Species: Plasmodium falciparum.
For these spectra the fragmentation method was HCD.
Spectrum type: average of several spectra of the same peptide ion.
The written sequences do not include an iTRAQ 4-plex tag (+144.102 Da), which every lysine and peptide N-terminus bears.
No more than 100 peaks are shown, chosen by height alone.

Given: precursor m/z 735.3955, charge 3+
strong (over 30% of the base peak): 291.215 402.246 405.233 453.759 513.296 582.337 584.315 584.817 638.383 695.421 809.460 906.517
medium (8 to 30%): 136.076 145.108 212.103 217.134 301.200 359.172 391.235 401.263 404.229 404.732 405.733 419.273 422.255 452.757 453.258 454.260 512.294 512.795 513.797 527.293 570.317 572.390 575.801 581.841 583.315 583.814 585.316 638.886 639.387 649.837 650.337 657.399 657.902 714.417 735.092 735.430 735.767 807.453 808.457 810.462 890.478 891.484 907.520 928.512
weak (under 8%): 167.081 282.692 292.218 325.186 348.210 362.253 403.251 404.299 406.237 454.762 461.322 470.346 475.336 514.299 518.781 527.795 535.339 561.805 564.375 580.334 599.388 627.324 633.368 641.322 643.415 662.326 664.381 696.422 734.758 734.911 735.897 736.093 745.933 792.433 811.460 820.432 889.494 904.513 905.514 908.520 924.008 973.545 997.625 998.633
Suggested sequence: KFMNPFNMPNLYQK - confident
Modifications: only the fixed ones; Elemental formula: C94[13C]9H158N23[15N]3O23S2; Backbone bonds with an ion: 10 of 13; Order not fixed by the main ion series: K1-F2, P9-L11
Peak assignments: 136.076 -> immonium Y, 145.108 -> cleaved tag, 212.103 -> int NP, 282.692 -> b2^2, 291.215 -> y1, 292.218 -> y1 iso1, 325.186 -> int PNL, 348.210 -> b3^2, 359.172 -> int NPF, 401.263 -> y2-18, 402.246 -> y2-17, 403.251 -> y2-17 iso1, 405.233 -> b4^2, 405.733 -> b4^2 iso1, 406.237 -> b4^2 iso2, 419.273 -> y2, 453.759 -> b5^2, 454.260 -> b5^2 iso1, 454.762 -> b5^2 iso2, 518.781 -> b6-17^2, 527.293 -> b6^2, 527.795 -> b6^2 iso1, 564.375 -> b2, 575.801 -> b7-17^2, 582.337 -> y3, 584.315 -> b7^2, 584.817 -> b7^2 iso1, 585.316 -> b7^2 iso2, 641.322 -> b8-17^2, 649.837 -> b8^2, 650.337 -> b8^2 iso1, 695.421 -> b3, 696.422 -> b3 iso1, 792.433 -> b4-17, 809.460 -> b4, 810.462 -> b4 iso1, 811.460 -> b4 iso2, 889.494 -> b5-17, 906.517 -> b5, 907.520 -> b5 iso1, 908.520 -> b5 iso2